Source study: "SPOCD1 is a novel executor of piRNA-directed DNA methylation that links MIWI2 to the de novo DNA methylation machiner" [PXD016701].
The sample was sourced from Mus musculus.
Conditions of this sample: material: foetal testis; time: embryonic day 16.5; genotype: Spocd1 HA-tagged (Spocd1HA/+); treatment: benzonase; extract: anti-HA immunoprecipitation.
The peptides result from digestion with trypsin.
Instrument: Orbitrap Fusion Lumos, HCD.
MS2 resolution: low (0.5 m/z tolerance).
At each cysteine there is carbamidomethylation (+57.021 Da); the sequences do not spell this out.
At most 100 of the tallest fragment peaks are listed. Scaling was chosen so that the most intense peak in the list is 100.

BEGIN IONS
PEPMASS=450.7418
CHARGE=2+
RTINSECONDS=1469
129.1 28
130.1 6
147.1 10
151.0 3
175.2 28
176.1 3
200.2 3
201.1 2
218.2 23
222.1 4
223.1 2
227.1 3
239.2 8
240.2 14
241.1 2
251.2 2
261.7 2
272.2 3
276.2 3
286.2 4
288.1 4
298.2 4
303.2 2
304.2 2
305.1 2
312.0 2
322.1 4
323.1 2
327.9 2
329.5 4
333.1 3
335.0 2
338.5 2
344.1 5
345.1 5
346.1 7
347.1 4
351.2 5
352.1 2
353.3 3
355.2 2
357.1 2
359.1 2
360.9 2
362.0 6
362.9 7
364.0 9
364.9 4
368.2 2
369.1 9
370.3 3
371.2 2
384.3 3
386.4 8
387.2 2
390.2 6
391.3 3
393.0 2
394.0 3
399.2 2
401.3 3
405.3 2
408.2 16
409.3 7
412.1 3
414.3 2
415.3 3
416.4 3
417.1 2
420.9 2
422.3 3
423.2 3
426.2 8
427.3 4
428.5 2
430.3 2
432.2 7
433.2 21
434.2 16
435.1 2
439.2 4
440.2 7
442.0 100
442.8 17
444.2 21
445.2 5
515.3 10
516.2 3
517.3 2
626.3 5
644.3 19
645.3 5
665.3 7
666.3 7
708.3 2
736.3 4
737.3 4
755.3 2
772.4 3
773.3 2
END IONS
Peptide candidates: {"QKEAPEAK": "secure, 99%"}
Modified residues: none; Calculated monoisotopic mass: 899.4712 Da; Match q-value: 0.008; Organism: Mus musculus; Measured neutral mass: 899.469 Da; Stretches of unproven order: P5-E6
Marked peaks: y1 147.1, y2 218.2, y4 444.2, y5 515.3, y6 644.3, y7 772.4, y1-H2O 129.1, y4-H2O 426.2, y6-H2O 626.3, b2-H2O 239.2, b2-NH3 240.2, b3-H2O 368.2, b3-NH3 369.1, b4-H2O 439.2, b4-NH3 440.2, b6-H2O 665.3, b7-H2O 736.3, precursor-H2O 2+ 442.0, b3-NH3 13C 370.3, y4 13C 445.2, y5 13C 516.2, y6 13C 645.3